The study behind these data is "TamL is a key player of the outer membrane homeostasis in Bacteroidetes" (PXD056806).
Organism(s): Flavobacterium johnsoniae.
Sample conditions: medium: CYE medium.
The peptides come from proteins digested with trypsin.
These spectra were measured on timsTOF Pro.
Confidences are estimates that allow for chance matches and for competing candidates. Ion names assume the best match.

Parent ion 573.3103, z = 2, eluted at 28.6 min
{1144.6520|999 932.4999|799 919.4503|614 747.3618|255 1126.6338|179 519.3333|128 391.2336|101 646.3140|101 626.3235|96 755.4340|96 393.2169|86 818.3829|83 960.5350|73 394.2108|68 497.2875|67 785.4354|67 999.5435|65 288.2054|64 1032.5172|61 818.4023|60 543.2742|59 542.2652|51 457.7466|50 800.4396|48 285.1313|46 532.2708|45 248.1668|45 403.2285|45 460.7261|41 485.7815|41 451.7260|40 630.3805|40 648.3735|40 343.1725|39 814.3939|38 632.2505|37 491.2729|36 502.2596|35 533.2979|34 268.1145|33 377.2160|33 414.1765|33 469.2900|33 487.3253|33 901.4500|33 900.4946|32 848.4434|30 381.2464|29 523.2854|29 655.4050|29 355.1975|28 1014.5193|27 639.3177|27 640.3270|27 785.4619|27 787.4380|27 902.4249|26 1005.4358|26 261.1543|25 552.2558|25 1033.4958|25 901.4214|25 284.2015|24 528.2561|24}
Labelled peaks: {"y(2)+": 288.2054, "y(3)+": 403.2285, "y(4)+": 532.2708, "y(5)+": 646.3140, "y(6)+": 747.3618, "y(7)+": 818.4023, "y(8)+": 919.4503, "y(9)+": 1032.5172, "y(8)-H2O+": 901.4500, "y(8)-NH3+": 902.4249, "y(9)-H2O+": 1014.5193, "b(4)-H2O+": 381.2464}
Top candidate: IITATNEDLR
Confidence: 99%
Modified residues: none
Calculated monoisotopic mass: 1144.6088 Da
Precursor error: -2.4 ppm
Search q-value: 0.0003
Neutral mass: 1144.606 Da
Apparently also in the isolation window: VLFHEKPFK, charge 2, m/z 572.83; its peaks: y(3)+ 391.2336, b(4)+ 497.2875, y(5)+ 648.3735, y(7)+ 932.4999